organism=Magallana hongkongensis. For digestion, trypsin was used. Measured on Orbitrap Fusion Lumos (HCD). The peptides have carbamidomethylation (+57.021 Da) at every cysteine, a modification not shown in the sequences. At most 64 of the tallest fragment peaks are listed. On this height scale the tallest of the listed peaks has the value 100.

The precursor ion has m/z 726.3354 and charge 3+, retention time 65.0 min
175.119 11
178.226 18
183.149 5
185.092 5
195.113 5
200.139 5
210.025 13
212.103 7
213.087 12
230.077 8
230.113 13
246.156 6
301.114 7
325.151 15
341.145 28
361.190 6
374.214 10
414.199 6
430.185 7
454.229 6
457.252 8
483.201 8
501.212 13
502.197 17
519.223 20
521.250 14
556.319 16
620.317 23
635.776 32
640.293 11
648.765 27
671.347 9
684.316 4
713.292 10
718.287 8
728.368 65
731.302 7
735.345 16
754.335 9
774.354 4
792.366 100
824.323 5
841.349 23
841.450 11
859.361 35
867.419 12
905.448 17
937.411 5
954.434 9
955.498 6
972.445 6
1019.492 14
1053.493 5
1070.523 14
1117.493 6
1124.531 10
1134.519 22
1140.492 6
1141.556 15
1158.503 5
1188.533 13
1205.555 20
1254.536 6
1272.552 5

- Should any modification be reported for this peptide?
  Yes. Present: oxidation on M17.

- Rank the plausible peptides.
  * QTGMTPDQIADNLGDVM(+15.99)QAR, probability 99%

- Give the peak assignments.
  175.119 y1, 212.103 b2-H2O, 213.087 b2-NH3, 230.077 internal DN, 230.113 b2, 246.156 y2, 301.114 internal ADN, 341.145 internal PDQ, 374.214 y3, 414.199 internal IADN, 454.229 internal PDQI, 457.252 y4-CH4SO, 501.212 b5-H2O, 502.197 b5-NH3, 519.223 b5, 521.250 y4, 556.319 y5-CH4SO, 620.317 y5, 640.293 internal PDQIAD, 671.347 y6-CH4SO, 713.292 b7-H2O, 728.368 y7-CH4SO, 731.302 b7, 735.345 y6, 774.354 y7-H2O, 792.366 y7, 841.349 b8-H2O, 841.450 y8-CH4SO, 859.361 b8, 905.448 y8, 954.434 b9-H2O, 955.498 y9-CH4SO, 972.445 b9, 1019.492 y9, 1070.523 y10-CH4SO, 1117.493 y10-NH3, 1134.519 y10, 1140.492 b11-H2O, 1141.556 y11-CH4SO, 1158.503 b11, 1188.533 y11-NH3, 1205.555 y11, 1254.536 b12-H2O, 1272.552 b12

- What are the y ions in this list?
  y1, y2, y3, y4, y5, y6, y7, y8, y9, y10 and y11.

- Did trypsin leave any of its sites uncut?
  None present.